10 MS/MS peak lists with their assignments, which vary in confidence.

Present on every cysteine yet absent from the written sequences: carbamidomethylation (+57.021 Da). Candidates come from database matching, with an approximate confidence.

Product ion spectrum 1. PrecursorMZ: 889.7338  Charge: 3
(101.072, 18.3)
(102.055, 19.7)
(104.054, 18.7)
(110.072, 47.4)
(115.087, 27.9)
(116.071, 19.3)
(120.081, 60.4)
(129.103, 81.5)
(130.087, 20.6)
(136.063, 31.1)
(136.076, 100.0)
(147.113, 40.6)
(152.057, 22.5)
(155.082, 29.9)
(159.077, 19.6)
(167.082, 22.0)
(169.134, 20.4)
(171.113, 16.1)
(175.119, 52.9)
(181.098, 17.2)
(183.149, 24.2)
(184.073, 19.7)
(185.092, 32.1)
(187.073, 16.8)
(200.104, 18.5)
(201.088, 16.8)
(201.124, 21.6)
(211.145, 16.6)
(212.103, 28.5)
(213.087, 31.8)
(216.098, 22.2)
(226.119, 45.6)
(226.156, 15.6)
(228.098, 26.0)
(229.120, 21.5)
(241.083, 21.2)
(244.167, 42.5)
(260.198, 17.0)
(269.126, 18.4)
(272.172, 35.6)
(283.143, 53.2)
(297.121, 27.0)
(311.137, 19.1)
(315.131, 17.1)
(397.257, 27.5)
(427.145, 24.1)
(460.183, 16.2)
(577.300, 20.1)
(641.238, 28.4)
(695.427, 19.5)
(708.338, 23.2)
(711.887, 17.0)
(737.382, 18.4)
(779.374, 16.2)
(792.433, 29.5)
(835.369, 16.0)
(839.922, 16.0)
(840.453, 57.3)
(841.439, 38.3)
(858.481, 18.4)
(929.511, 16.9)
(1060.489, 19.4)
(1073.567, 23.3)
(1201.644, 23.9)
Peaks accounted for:
y1: 147.113
y6: 577.300
y7: 708.338
y8: 779.374
b7: 835.369
b9: 1060.489
y1-H2O: 129.103
y1-NH3: 130.087
b7-H3PO4: 737.382
Q immonium: 101.072
E immonium: 102.055
M immonium: 104.054
Candidate: AKLT(ph)PDEPQLLDADGDEAMTNGASK (probable)
Observed mass: 2666.180 Da
Order not shown by the fragments: A1-E7, P8-Q9, L10-E17, T20-S24

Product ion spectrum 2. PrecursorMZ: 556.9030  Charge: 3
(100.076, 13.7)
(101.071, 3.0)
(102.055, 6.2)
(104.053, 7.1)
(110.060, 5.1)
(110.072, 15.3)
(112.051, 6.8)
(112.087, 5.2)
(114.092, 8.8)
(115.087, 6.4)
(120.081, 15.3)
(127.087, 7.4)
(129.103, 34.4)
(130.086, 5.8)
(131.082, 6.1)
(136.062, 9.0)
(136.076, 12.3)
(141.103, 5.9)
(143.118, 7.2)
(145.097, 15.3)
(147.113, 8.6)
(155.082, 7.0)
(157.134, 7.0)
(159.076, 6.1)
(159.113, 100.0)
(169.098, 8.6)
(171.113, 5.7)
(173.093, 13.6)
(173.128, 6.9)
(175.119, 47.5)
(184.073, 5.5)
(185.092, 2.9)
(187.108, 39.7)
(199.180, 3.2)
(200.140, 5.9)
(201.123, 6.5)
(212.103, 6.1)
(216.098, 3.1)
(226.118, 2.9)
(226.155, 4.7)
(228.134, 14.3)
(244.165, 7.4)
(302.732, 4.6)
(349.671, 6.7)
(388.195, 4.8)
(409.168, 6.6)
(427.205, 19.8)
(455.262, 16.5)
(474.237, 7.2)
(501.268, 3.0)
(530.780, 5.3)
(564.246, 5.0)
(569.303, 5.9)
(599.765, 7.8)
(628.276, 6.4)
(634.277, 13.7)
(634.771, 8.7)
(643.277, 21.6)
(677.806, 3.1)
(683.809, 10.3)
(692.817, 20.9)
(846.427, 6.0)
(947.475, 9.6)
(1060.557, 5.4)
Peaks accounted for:
y1: 175.119
y3: 427.205
y5 2+: 349.671
b2: 187.108
b11 2+: 564.246
y11-H3PO4 2+: 599.765
y12-H3PO4 2+: 643.277
y13-H3PO4 2+: 692.817
b2-H2O: 169.098
a2: 159.113
int. SA-CO: 131.082
int. SA: 159.076
H immonium: 110.072
R-NH3 immonium: 112.087
Candidate: SVVSAS(ph)SASDRDHDR (possible); or SVVSASS(ph)ASDRDHDR (unlikely); or SVVS(ph)ASSASDRDHDR (unlikely); or SVVSASSAS(ph)DRDHDR (unlikely)
Positional isomers that this scan does not fully resolve.
Observed mass: 1667.687 Da

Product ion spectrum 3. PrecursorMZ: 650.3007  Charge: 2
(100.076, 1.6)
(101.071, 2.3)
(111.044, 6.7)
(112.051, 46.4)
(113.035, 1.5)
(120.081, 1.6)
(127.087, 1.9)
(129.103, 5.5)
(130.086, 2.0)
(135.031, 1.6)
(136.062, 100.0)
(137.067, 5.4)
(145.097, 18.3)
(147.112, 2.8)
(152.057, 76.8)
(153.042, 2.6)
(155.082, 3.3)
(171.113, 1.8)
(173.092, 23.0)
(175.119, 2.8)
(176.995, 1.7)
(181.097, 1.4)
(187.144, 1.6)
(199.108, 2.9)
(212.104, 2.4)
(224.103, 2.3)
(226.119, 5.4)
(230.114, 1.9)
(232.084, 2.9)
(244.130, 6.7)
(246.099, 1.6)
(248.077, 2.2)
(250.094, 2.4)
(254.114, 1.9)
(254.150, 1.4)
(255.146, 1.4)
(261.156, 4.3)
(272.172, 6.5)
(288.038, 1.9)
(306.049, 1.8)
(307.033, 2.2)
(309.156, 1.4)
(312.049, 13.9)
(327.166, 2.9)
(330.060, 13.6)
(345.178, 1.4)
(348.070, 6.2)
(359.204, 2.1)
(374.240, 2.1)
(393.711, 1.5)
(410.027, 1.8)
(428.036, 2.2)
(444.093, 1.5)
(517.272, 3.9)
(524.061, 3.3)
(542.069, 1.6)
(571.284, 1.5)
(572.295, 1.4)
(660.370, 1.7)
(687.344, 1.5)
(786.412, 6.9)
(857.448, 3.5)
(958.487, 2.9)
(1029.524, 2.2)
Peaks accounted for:
y1: 147.112
y2: 261.156
y3: 374.240
y6: 660.370
b2: 173.092
b3: 244.130
b4: 345.178
y1-H2O: 129.103
y1-NH3: 130.086
y8-H3PO4: 786.412
y8-H3PO4 2+: 393.711
y9-H3PO4: 857.448
y10-H3PO4: 958.487
y11-H3PO4: 1029.524
b2-H2O: 155.082
b3-H2O: 226.119
b4-H2O: 327.166
a2: 145.097
int. TAG-H2O: 212.104
int. TAG: 230.114
Q immonium: 101.071
Candidate: TAATAGS(ph)GTQLNK (probable)
Observed mass: 1298.587 Da
Order not shown by the fragments: T1-A2, A5-S7, G8-Q10

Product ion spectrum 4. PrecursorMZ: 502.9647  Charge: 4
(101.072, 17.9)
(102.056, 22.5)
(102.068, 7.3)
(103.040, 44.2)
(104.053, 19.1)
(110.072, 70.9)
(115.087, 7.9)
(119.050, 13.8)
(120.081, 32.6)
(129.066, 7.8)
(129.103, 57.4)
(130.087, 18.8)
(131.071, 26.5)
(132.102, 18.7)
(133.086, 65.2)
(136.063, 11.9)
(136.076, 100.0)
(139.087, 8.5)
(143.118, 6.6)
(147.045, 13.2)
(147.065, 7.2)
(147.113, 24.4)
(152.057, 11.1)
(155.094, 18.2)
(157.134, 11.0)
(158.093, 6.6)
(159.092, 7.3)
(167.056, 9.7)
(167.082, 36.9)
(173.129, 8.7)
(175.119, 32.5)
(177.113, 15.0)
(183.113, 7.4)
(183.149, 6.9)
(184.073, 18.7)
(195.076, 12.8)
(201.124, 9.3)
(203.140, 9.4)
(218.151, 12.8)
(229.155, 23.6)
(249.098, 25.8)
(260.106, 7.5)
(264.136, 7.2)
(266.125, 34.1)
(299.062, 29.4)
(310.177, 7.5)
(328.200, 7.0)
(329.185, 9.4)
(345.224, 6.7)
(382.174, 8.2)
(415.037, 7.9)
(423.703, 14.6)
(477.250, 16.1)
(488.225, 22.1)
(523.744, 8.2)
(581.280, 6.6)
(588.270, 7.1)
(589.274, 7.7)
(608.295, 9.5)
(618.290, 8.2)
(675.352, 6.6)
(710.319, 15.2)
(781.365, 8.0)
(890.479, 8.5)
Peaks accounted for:
y1: 147.113
y2: 218.151
y4: 477.250
y5: 608.295
b2: 266.125
y1-H2O: 129.103
y1-NH3: 130.087
y2-NH3: 201.124
y3-H2O: 328.200
y3-NH3: 329.185
b2-NH3: 249.098
b8-H3PO4 2+: 423.703
b9-H3PO4 2+: 488.225
b10-H3PO4 2+: 523.744
b11-H3PO4 2+: 588.270
Q immonium: 101.072
E immonium: 102.056
M immonium: 104.053
H immonium: 110.072
Candidate: HQPSRGS(ph)NEAEQMMQAK (possible); or HQPS(ph)RGSNEAEQMMQAK (possible)
Positional isomers that this scan does not fully resolve.
Observed mass: 2007.830 Da

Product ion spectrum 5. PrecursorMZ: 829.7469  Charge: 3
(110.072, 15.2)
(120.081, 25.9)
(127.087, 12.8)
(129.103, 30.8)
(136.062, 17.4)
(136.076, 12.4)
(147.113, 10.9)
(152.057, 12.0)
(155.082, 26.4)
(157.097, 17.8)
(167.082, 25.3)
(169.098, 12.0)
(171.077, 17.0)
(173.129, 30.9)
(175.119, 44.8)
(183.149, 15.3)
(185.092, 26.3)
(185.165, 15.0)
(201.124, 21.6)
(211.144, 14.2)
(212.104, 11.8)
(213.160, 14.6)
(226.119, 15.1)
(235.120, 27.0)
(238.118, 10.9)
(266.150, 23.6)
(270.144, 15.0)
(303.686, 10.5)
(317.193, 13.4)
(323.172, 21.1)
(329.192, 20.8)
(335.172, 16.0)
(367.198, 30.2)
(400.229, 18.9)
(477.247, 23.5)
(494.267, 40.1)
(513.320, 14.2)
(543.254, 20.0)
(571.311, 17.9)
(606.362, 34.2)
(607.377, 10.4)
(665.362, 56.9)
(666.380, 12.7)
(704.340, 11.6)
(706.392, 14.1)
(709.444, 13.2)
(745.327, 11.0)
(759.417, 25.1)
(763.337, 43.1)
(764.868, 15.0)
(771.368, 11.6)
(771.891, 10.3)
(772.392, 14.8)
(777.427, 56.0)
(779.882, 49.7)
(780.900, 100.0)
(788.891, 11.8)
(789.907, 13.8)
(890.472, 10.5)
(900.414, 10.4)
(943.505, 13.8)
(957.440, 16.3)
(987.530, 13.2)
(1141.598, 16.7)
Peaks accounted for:
y1: 147.113
y7: 763.337
y10 2+: 543.254
b2: 235.120
b7: 706.392
b8: 777.427
y1-H2O: 129.103
y3-H2O 2+: 157.097
y7-H3PO4: 665.362
y7-H2O: 745.327
y9-H3PO4: 890.472
y10-H3PO4: 987.530
y10-H3PO4 2+: 494.267
y12-H3PO4: 1141.598
y12-H3PO4 2+: 571.311
b8-H2O: 759.417
b10-H2O: 943.505
b17-H2O 2+: 789.907
int. PPA: 266.150
int. PPQ: 323.172
int. PGPPQ: 477.247
H immonium: 110.072
Candidate: HPLLSSAAPSVTSPGPPQPPAS(ph)PSK (likely); or HPLLSSAAPSVTSPGPPQPPASPS(ph)K (unlikely)
Positional isomers that this scan does not fully resolve.
Observed mass: 2486.219 Da

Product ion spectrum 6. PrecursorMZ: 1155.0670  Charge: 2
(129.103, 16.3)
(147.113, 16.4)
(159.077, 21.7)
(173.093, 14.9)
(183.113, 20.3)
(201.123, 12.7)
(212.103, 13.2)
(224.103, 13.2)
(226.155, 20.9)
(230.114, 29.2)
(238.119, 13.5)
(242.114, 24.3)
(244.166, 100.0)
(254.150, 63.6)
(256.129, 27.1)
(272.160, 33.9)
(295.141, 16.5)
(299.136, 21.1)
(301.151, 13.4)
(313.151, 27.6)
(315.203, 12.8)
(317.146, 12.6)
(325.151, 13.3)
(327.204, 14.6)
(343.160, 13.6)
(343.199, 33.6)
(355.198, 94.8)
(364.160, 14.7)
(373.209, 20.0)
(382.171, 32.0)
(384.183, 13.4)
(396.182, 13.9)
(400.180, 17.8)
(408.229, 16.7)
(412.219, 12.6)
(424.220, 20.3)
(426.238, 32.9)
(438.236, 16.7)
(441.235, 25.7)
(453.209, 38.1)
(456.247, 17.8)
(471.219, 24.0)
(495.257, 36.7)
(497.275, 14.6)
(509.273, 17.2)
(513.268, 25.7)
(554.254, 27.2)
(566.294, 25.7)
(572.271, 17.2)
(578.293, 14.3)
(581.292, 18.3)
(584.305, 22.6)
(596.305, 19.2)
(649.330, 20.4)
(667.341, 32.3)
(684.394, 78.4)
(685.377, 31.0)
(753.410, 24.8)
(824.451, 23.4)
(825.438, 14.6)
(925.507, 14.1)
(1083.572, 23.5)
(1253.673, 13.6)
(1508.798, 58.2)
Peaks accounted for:
y1: 147.113
y2: 244.166
y3: 373.209
y6: 684.394
b2: 201.123
b3: 272.160
b4: 343.199
y1-H2O: 129.103
y2-H2O: 226.155
y3-H2O: 355.198
y7-H3PO4: 753.410
y8-H3PO4: 824.451
y9-H3PO4: 925.507
y11-H3PO4: 1083.572
y13-H3PO4: 1253.673
y16-H3PO4: 1508.798
b2-H2O: 183.113
b3-H2O: 254.150
b5-H2O: 412.219
b6-H2O: 513.268
b7-H2O: 584.305
a4: 315.203
int. SA: 159.077
int. TA: 173.093
int. SAA-H2O: 212.103
int. SAA: 230.114
int. PSA-H2O: 238.119
int. PSA: 256.129
int. SAAS: 317.146
int. PSAVA: 426.238
int. PTLE: 441.235
Candidate: LSAASTATPSAVASATAS(ph)PTLEPK (confident)
Observed mass: 2308.119 Da
Order not shown by the fragments: L1-S2, S5-S18, P19-L21

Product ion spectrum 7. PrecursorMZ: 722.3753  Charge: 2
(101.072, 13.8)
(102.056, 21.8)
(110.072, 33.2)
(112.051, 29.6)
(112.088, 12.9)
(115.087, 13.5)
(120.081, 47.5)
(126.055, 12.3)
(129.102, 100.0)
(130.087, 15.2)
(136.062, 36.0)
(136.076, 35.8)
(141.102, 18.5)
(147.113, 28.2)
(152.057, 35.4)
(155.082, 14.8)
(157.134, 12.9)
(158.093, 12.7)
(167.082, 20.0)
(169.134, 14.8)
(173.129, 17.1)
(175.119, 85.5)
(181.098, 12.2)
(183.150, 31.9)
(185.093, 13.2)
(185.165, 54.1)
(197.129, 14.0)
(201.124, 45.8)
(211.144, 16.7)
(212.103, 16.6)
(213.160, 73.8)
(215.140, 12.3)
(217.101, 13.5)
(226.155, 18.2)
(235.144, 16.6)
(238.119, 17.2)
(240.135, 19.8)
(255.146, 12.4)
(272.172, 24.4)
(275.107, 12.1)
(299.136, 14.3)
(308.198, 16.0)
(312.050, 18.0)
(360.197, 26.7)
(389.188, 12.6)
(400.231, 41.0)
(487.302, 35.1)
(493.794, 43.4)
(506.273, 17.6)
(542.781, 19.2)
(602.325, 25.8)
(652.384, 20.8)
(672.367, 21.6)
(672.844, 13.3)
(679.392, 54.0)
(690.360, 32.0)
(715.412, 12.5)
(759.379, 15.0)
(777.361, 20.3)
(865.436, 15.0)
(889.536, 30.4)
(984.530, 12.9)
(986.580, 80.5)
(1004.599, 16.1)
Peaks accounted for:
y1: 175.119
y3: 400.231
y6: 777.361
y6 2+: 389.188
y9 2+: 542.781
b2: 213.160
b3: 360.197
y1-NH3: 158.093
y6-H3PO4: 679.392
y9-H3PO4: 986.580
y9-H3PO4 2+: 493.794
a2: 185.165
int. PPL: 308.198
Q immonium: 101.072
R-NH3 immonium: 112.088
Candidate: LVM(ox)PPLPLS(ph)PQR (confident)
Observed mass: 1442.736 Da
Order not shown by the fragments: L1-V2, P4-L6, P7-S9, P10-Q11

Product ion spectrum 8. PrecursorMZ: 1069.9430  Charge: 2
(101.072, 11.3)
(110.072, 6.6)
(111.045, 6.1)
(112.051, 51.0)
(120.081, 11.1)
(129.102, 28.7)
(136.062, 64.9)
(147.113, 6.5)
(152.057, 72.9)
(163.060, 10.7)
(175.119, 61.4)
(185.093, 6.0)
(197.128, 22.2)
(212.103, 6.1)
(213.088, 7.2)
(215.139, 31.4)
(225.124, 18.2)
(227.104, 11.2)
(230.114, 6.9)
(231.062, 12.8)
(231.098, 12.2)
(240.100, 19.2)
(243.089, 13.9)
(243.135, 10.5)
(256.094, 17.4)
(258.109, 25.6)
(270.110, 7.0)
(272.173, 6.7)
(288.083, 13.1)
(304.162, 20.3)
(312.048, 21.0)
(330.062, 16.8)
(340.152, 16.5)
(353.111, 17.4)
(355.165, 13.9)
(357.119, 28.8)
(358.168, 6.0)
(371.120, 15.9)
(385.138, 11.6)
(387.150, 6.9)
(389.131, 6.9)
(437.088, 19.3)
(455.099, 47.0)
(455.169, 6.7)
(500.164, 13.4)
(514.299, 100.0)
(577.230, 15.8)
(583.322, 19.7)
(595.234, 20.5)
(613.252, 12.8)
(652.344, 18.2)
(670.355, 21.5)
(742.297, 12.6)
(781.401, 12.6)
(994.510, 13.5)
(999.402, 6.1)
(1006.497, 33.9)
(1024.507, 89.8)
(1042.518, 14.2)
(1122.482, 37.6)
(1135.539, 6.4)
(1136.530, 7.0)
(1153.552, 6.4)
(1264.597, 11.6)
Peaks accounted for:
y1: 175.119
y2: 304.162
y4: 514.299
y9: 1122.482
b2: 243.135
y5-H3PO4: 583.322
y6-H3PO4: 670.355
y9-H3PO4: 1024.507
y10-H3PO4: 1153.552
b2-H2O: 225.124
b3-H2O: 340.152
b6-H2O: 613.252
b7-H2O: 742.297
a2: 215.139
int. DDG: 288.083
int. EQE: 387.150
int. DDGT: 389.131
Q immonium: 101.072
Candidate: ELDDGTEQEPEQSS(ph)PLER (probable)
Observed mass: 2137.871 Da
Order not shown by the fragments: E1-L2, D3-E9, P10-S14, P15-L16

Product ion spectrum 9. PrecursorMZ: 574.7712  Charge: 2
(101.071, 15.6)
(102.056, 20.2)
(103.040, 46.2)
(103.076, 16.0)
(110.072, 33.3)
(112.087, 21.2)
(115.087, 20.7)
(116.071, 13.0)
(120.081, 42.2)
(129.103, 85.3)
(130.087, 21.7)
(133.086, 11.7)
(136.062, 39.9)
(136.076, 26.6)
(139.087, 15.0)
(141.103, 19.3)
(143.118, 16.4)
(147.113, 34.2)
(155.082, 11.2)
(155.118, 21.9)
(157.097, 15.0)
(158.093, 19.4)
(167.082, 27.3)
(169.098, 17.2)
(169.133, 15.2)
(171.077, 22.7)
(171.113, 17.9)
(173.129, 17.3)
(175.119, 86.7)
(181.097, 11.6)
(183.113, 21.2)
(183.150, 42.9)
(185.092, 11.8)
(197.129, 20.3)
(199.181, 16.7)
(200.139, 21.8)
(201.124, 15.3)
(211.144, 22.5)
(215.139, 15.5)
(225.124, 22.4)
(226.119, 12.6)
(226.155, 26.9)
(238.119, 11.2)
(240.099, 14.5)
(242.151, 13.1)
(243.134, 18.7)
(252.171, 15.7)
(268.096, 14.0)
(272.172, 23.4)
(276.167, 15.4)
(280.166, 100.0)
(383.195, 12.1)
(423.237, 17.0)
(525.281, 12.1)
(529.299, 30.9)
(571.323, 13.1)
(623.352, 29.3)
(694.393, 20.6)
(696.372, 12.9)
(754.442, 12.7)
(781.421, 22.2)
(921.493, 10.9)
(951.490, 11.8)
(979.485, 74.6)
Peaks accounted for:
y1: 175.119
y2: 276.167
y3: 423.237
y5: 623.352
y6: 694.393
y7: 781.421
y1-NH3: 158.093
y9-H3PO4: 951.490
b2-H3PO4: 169.098
R-NH3 immonium: 112.087
F immonium: 120.081
Candidate: VS(ph)TSASLFTR (probable); or VST(ph)SASLFTR (unlikely)
Positional isomers that this scan does not fully resolve.
Observed mass: 1147.528 Da
Order not shown by the fragments: V1-T3, S6-L7

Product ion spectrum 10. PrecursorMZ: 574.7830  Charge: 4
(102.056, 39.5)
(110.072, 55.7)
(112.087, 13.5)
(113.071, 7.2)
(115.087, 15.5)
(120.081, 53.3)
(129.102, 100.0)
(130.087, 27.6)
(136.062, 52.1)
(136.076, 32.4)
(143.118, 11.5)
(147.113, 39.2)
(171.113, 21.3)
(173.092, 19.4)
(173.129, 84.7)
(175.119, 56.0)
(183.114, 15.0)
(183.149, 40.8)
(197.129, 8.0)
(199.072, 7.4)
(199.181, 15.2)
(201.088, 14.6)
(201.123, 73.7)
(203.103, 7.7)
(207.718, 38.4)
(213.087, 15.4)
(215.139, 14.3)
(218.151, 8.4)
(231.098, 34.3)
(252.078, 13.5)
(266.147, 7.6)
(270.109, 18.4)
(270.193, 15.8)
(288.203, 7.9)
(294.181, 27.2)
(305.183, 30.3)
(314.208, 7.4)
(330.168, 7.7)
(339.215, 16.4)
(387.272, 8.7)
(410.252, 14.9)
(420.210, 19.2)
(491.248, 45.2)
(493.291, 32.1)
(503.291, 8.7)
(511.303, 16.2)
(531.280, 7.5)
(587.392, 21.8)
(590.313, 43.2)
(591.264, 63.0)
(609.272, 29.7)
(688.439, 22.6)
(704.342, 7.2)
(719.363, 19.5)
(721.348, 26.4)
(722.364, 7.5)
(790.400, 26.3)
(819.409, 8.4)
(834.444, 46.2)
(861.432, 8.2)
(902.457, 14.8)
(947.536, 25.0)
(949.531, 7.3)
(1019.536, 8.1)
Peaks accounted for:
y1: 147.113
y2: 218.151
y3: 305.183
y4: 420.210
y5: 491.248
y6: 590.313
y7: 719.363
y8: 790.400
y9: 861.432
b2: 270.193
b5: 609.272
b7: 819.409
y1-H2O: 129.102
y1-NH3: 130.087
y2-NH3: 201.123
b3-H3PO4: 339.215
b4-H3PO4: 410.252
b5-H3PO4: 511.303
b5-H2O: 591.264
b8-H2O: 902.457
int. TEV: 330.168
E immonium: 102.056
R-NH3 immonium: 112.087
Candidate: RLS(ph)ATPITEVADTAAEVADSAK (probable)
Observed mass: 2295.103 Da
Order not shown by the fragments: R1-L2, S3-T5, P6-I7, T8-T13

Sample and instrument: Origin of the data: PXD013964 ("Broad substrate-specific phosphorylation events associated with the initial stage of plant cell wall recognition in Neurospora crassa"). Sample organism: Neurospora crassa. Proteins were subjected to digestion with trypsin. Mass spectrometer used: Q Exactive.